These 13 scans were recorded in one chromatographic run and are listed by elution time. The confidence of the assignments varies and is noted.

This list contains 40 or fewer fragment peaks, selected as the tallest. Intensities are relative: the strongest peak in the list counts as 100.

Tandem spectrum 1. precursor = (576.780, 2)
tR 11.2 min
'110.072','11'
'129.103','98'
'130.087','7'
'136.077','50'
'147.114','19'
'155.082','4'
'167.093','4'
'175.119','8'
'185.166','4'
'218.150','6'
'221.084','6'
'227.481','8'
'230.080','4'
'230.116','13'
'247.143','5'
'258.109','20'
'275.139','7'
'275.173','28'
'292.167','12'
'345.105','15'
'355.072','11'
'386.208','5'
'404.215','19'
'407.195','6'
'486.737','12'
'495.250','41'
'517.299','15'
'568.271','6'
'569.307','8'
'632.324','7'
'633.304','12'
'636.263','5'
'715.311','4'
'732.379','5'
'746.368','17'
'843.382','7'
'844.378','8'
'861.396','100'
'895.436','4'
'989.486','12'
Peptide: YKDNDIEGAK - 0.99
PTMs: none; Calculated mass: 1151.5459 Da; Order not shown by the fragments: none
Assignments:
ion	m/z
y1	147.114
y2	218.150
y3	275.173
y4	404.215
y5	517.299
y6	632.324
y7	746.368
y8	861.396
y9	989.486
y9(2+)	495.250
b2	292.167
b3	407.195
b5	636.263
y1-18	129.103
y1-17	130.087
y4-18	386.208
y8-18	843.382
y8-17	844.378
y9-17(2+)	486.737
b2-17	275.139
precursor-17(2+)	568.271
internal-EGA	258.109
internal-DND	345.105
Y immonium	136.077

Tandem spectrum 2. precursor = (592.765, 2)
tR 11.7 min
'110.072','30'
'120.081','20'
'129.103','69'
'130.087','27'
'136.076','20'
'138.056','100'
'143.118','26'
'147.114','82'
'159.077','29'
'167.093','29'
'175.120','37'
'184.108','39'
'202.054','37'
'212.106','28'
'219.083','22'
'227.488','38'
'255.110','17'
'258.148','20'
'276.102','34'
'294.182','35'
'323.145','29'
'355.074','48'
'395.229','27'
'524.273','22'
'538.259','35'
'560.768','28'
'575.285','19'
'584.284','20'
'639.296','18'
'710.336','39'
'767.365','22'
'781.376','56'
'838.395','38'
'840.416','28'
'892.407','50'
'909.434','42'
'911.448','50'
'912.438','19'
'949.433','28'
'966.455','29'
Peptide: [Carbamidomethyl]-AM[Oxidation]QAADETFK - 0.70
Assignments:
ion	m/z
y1	147.114
y2	294.182
y3	395.229
y4	524.273
y5	639.296
y6	710.336
y7	781.376
y8	909.434
b2	276.102
y1-18	129.103
y1-17	130.087
y8-17	892.407
b2-64	212.106
precursor-64(2+)	560.768
F immonium	120.081

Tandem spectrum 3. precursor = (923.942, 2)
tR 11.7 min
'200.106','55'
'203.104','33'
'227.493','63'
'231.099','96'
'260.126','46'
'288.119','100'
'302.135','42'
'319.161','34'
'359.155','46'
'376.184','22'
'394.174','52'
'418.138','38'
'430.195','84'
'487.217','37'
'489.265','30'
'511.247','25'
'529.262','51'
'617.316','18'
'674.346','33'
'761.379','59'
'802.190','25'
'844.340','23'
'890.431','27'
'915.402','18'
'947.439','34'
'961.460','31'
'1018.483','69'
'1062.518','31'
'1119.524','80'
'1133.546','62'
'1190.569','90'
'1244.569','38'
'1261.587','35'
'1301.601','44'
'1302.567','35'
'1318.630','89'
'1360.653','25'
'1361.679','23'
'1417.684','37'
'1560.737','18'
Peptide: TEAQVQATAE[Carbamidomethyl]SGQNVEK - 0.75
Assignments:
ion	m/z
y4	489.265
y5	617.316
y6	674.346
y7	761.379
y8	947.439
y9	1018.483
y10	1119.524
y11	1190.569
y12	1318.630
y13	1417.684
b2	231.099
b3	302.135
b4	430.195
b5	529.262
y12-17	1301.601
b5-18	511.247
a2	203.104
internal-TAE[Carbamidomethyl]	359.155

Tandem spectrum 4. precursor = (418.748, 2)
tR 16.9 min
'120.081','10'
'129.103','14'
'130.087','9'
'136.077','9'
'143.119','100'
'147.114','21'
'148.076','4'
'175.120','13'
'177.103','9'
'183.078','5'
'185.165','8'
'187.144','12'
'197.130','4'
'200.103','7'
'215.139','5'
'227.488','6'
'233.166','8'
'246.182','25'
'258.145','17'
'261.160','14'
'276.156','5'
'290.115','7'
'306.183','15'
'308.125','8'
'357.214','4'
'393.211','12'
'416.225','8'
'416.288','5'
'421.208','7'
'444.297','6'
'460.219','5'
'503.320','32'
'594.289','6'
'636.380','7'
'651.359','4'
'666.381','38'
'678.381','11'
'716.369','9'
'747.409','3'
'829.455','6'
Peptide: [Carbamidomethyl]-IYSGIVK - 0.90
PTMs: carbamidomethylation on the N-terminus; Calculated mass: 835.4804 Da; Order not shown by the fragments: G4-I5
Assignments:
ion	m/z
y1	147.114
y2	246.182
y4	416.288
y5	503.320
y6	666.381
b3	421.208
y1-18	129.103
y1-17	130.087
b4-18	460.219
a1	143.119
a2	306.183
a3	393.211
internal-SGI	258.145
internal-YSG-18	290.115
internal-YSG	308.125
internal-SGIV	357.214
Y immonium	136.077

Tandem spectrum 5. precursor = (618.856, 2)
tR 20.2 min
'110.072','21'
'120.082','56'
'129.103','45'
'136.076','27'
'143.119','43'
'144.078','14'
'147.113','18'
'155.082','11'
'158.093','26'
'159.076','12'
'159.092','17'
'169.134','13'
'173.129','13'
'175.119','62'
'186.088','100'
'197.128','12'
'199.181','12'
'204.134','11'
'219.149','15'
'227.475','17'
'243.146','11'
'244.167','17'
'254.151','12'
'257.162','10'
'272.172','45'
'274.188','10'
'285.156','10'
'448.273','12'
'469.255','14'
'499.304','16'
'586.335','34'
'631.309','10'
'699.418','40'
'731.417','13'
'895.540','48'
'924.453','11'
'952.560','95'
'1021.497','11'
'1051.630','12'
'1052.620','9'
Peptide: [Carbamidomethyl]-AGVGPVISNPIR - 0.70
Assignments:
ion	m/z
y1	175.119
y4	499.304
y5	586.335
y6	699.418
y8	895.540
y8(2+)	448.273
y9	952.560
y10	1051.630
b2	186.088
b3	285.156
a2	158.093
a3	257.162
internal-GP	155.082
internal-PV-28	169.134
internal-PV	197.128
internal-VGP	254.151

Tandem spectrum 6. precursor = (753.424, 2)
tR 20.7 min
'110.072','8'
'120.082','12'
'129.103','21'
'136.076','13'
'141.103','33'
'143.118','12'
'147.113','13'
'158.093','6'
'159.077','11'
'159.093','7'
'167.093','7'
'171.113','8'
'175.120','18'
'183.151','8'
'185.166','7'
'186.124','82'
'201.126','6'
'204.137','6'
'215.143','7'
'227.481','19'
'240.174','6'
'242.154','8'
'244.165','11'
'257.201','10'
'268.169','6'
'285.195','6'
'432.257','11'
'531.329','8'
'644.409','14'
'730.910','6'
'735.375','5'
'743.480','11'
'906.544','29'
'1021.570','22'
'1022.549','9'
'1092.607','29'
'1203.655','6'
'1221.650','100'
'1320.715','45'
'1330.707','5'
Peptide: [Carbamidomethyl]-KVEADYVLVTVGR - 0.90
PTMs: carbamidomethylation on the N-terminus; Calculated mass: 1504.8249 Da; Order not shown by the fragments: T10-G12
Assignments:
ion	m/z
y1	175.120
y4	432.257
y5	531.329
y6	644.409
y7	743.480
y8	906.544
y9	1021.570
y10	1092.607
y11	1221.650
y12	1320.715
b1	186.124
b2	285.195
y1-17	158.093
b2-17	268.169
a2	257.201
Y immonium	136.076

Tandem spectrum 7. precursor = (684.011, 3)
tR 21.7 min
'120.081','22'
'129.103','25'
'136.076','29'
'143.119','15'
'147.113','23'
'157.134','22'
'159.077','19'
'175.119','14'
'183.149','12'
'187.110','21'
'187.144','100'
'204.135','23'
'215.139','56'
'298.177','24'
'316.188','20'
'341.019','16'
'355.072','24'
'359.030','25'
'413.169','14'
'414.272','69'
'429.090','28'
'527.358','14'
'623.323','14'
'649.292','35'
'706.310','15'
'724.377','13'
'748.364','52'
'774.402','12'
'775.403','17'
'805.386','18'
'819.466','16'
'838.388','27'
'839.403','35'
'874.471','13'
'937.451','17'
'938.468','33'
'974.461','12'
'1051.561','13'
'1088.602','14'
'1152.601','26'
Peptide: SFREEVPEE[Carbamidomethyl]AYEIPLGK - 0.30
Assignments:
ion	m/z
y1	147.113
y2	204.135
y4	414.272
y5	527.358
y7	819.466
b5	649.292
b6	748.364
b8	974.461
y1-18	129.103
y2-17	187.110
internal-PEE[Carbamidomethyl]	413.169
F immonium	120.081
Y immonium	136.076

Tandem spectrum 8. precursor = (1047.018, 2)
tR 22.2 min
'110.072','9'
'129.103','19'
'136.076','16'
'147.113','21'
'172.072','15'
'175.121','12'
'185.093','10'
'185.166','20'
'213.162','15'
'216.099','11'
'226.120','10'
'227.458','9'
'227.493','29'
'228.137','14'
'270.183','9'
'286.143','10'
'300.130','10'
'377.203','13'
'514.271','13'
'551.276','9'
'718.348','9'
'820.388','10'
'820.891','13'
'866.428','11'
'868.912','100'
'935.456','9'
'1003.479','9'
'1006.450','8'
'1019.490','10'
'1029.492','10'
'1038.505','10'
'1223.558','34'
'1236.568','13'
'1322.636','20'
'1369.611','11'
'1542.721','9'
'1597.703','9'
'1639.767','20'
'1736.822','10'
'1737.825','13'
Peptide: LVGSPPGYVGFDD[Carbamidomethyl]GGQLTEK - 0.20; else LVGSPPGYVGFD[Carbamidomethyl]DGGQLTEK - 0.15
The fragments leave the site open.
Assignments, assuming the first:
ion	m/z
y1	147.113
y3	377.203
y11	1223.558
y12	1322.636
y14	1542.721
y15	1639.767
y15(2+)	820.388
y16	1736.822
y16(2+)	868.912
b2	213.162
b3	270.183
y1-18	129.103
a2	185.166
precursor-17(2+)	1038.505
internal-SP	185.093
internal-PPGYV	514.271
Y immonium	136.076
y15(2+) M+1	820.891
y16 M+1	1737.825

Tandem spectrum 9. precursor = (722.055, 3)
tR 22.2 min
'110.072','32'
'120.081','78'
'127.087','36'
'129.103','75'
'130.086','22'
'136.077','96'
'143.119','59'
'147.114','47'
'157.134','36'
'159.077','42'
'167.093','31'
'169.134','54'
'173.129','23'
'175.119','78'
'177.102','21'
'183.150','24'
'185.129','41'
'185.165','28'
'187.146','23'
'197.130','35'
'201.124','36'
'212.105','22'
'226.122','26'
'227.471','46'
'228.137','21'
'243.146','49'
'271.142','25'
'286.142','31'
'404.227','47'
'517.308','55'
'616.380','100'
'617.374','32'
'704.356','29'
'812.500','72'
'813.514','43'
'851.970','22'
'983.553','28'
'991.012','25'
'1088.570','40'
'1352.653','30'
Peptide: LAYNPSH[Carbamidomethyl]LEVGNPVVLGATR - 0.25; else LAYNPSHLE[Carbamidomethyl]VGNPVVLGATR - 0.15
The fragments leave the site open.
Assignments, assuming the first:
ion	m/z
y1	175.119
y4	404.227
y5	517.308
y6	616.380
y8	812.500
y16(2+)	851.970
b2	185.129
b12	1352.653
a2	157.134
internal-VGN	271.142
internal-EVG	286.142
H immonium	110.072
Y immonium	136.077

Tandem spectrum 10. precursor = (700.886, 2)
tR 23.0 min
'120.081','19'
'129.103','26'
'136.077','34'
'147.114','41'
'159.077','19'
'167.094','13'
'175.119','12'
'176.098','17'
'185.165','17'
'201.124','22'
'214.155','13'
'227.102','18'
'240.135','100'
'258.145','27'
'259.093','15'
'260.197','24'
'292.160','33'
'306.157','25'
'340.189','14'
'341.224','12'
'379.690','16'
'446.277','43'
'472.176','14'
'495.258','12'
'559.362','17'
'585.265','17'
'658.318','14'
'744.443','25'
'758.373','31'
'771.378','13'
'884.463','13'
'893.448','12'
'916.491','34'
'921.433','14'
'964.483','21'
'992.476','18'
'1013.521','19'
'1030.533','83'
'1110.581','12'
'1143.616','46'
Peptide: ASVLND[Carbamidomethyl]GQIWIK - 0.75
Assignments:
ion	m/z
y1	147.114
y2	260.197
y3	446.277
y4	559.362
y6	744.443
y7	916.491
y8	1030.533
y9	1143.616
b2	159.077
b3	258.145
y1-18	129.103
b3-18	240.135
internal-ND[Carbamidomethyl]GQ	472.176

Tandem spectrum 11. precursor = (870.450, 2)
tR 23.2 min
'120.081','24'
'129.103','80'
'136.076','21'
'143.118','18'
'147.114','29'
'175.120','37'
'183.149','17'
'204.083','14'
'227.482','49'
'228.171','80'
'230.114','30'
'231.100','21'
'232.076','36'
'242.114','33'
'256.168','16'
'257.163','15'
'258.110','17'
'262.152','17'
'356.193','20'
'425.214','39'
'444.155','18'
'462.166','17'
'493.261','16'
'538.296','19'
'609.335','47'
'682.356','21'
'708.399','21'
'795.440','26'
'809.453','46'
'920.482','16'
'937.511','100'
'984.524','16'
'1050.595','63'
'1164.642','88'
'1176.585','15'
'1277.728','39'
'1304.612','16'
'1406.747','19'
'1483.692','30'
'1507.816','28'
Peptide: AC[Carbamidomethyl]TELNIQTVAIYSR as its M+1 isotope - 0.99
PTMs: carbamidomethylation on C2; Calculated mass: 1737.8720 Da; Order not shown by the fragments: A1-C2, T3-E4
Assignments:
ion	m/z
y1	175.120
y2	262.152
y3	425.214
y4	538.296
y5	609.335
y6	708.399
y7	809.453
y8	937.511
y9	1050.595
y10	1164.642
y11	1277.728
y13	1507.816
b2	232.076
b4	462.166
y8-17	920.482
b4-18	444.155
a2	204.083
internal-QT	230.114
internal-TE	231.100
internal-NIQ	356.193
Y immonium	136.076

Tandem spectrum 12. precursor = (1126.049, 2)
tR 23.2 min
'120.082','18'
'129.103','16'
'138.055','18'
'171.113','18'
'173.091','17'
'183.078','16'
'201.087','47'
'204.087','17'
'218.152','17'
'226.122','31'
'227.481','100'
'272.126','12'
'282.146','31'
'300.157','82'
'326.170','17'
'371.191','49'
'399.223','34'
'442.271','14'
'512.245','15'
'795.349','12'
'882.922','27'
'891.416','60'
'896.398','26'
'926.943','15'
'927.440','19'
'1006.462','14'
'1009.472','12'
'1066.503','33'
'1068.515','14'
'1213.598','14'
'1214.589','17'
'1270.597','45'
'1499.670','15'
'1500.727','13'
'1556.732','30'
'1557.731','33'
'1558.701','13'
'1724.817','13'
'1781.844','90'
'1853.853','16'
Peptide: EAVVAPQGTQGFGLTED[Carbamidomethyl]EFAK - 0.35; else EAVVAPQGTQGFGLTE[Carbamidomethyl]DEFAK - 0.20; else EAVVAPQGTQGFGLTEDE[Carbamidomethyl]FAK - 0.20
The fragments leave the site open.
Assignments, assuming the first:
ion	m/z
y2	218.152
y6	795.349
y7	896.398
y8	1009.472
y9	1066.503
y11	1270.597
y14	1556.732
y16	1781.844
y16(2+)	891.416
y17(2+)	926.943
b2	201.087
b3	300.157
b4	399.223
y1-18	129.103
y16-17(2+)	882.922
b2-18	183.078
b3-18	282.146
a2	173.091
internal-AV	171.113
internal-PQGTQ	512.245
F immonium	120.082
y17(2+) M+1	927.440
y14 M+1	1557.731

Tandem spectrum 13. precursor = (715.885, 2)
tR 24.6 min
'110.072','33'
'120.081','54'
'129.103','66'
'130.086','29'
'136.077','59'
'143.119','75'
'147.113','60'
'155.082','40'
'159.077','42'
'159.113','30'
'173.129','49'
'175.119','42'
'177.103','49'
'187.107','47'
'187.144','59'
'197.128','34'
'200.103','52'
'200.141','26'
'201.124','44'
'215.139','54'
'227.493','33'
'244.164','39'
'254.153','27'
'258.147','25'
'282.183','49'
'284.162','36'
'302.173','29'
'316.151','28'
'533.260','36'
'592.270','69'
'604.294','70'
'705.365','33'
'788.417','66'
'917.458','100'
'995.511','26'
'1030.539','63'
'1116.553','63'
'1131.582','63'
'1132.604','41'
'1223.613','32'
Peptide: VSLTLEAIAE[Carbamidomethyl]AEK - 0.60; else VSLTLEAIAEAE[Carbamidomethyl]K - 0.10
The fragments leave the site open.
Assignments, assuming the first:
ion	m/z
y1	147.113
y4	533.260
y5	604.294
y7	788.417
y8	917.458
y9	1030.539
y10	1131.582
b2	187.107
y1-18	129.103
y1-17	130.086
y2-18	258.147
b3-18	282.183
a2	159.113
internal-SLT-18	284.162
internal-SLT	302.173

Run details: Proteins were proteolysed with trypsin. These are HCD spectra acquired on Q Exactive HF.